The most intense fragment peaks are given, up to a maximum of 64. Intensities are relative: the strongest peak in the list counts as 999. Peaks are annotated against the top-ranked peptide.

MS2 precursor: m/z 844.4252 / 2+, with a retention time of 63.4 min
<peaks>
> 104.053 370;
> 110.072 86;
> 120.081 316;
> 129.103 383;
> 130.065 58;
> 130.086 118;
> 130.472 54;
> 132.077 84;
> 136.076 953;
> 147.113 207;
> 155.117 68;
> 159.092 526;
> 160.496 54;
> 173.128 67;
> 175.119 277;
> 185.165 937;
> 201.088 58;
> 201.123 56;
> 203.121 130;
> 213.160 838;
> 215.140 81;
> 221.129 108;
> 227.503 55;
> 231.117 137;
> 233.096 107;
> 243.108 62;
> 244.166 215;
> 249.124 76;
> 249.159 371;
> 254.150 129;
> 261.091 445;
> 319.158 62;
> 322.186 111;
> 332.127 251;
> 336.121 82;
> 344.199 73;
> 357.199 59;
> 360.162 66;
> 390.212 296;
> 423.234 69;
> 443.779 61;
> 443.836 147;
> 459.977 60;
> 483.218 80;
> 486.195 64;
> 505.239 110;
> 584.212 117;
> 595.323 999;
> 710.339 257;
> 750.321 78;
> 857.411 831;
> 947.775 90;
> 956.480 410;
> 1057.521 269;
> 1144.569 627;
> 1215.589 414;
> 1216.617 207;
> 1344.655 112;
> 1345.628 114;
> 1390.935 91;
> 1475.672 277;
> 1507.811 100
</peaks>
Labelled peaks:
175.119	y1+ +R
322.186	y2+ +F
423.234	y3+ +T
595.323	y5+ +TA
710.339	y6+ +D
857.411	y7+ +F
956.480	y8+ +V
1057.521	y9+ +T
1144.569	y10+ +S
1215.589	y11+ +A
1344.655	y12+ +E
1475.672	y13+ +M
213.160	b2+ +IV
344.199	b3+ +M
185.165	a2+
173.128	internal-TV-CO
201.088	internal-EA
201.123	internal-TV
203.121	internal-VM-CO
221.129	internal-TF-CO
231.117	internal-VM
233.096	internal-ME-CO
249.124	internal-TF
261.091	internal-ME
332.127	internal-MEA
104.053	Imm-M
120.081	Imm-F
Putative IDs: {"IVMEASTVFDTATFR": "99%"}
Theoretical neutral mass: 1686.8287 Da
Mass error: +4.2 ppm
Matched intensity: 62%
Backbone bonds with an ion: 12 of 14
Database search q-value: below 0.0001
Protein: 1-acyl-sn-glycerol-3-phosphate acyltransferase (FUT82_00990, A0A0B7GYV1)
Protein positions: 242-256
Order not fixed by the main ion series: I1-V2, T11-A12

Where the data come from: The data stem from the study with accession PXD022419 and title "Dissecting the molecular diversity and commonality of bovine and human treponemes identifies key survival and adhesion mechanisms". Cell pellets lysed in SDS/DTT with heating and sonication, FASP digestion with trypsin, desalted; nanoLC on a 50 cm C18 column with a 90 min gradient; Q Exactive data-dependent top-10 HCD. Conditions of this sample: material: cell pellet. Enzyme used for proteolysis: trypsin. Which instrument? Q Exactive.